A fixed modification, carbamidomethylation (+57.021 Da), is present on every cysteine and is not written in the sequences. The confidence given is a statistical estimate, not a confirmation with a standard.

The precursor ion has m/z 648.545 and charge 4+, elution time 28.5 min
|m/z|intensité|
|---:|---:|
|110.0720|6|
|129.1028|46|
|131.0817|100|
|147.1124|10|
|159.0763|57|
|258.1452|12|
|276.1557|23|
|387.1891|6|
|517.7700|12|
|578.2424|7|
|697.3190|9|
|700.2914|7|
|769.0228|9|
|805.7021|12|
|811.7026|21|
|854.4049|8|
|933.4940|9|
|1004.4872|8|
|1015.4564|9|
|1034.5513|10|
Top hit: SAEDSEHKGASVDEDTGTEKIEEK
Certainty: fairly confident, 90%
Elemental formula: C104H167N29O48
Explained intensity: 86%
Cleavages seen: 7 of 23
Protein: Dentin sialophosphoprotein-like (A0A3Q7FCM8)
Observed mass: 2590.151 Da
Residues whose order the peaks leave open: S1-A2, E3-K8, G9-V12, D13-D15, G17-E22
Fragment ions:
147.1124	y1+ +K
276.1557	y2+ +E
933.4940	y8+
1034.5513	y9+ +T
517.7700	y9++
697.3190	y12++ +DED
854.4049	y16++
811.7026	y22+++
159.0763	b2+ +SA
129.1028	y1-H2O+
258.1452	y2-H2O+
387.1891	y3-H2O+
131.0817	a2+
110.0720	Imm-H

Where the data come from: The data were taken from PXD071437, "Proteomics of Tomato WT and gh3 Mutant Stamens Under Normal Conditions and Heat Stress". The sample under study is from Solanum lycopersicum. Stamens ground, lysed in SDT buffer, FASP tryptic digestion, nano-UPLC coupled to Q Exactive Plus orbitrap mass spectrometer. Enzyme: trypsin.